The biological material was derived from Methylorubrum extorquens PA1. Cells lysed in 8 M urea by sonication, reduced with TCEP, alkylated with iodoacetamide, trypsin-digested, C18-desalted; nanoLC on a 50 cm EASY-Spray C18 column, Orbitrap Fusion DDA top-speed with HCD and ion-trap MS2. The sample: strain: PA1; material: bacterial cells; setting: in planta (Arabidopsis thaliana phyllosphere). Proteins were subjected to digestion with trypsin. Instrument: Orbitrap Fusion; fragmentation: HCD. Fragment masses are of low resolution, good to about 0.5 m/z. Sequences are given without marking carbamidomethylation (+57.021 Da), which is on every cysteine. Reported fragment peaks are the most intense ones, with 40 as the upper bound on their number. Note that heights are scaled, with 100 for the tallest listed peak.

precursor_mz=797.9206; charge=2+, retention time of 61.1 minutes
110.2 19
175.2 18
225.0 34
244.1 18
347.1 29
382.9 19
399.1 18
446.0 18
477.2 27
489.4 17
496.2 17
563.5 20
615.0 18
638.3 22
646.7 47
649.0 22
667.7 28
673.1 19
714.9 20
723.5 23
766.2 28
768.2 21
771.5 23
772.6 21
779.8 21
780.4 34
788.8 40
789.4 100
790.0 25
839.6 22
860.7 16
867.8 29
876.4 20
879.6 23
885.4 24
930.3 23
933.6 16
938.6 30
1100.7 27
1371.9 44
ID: HSSAITLNPELWAR
Est. probability: 90%
Elemental formula: C71H111N21O21
Calculated mass: 1593.8263 Da
Mass error: +0.2 ppm
Share of listed intensity explained: 17%
Bonds covered: 6 of 13
Precursor neutral mass: 1593.827 Da
Order not shown by the fragments: H1-S2, S3-A4, T6-L7, P9-A13
Peaks accounted for:
  175.2 y1
  225.0 b2
  382.9 b4
  496.2 b5
  771.5 y6
  788.8 precursor-H2O++
  885.4 y7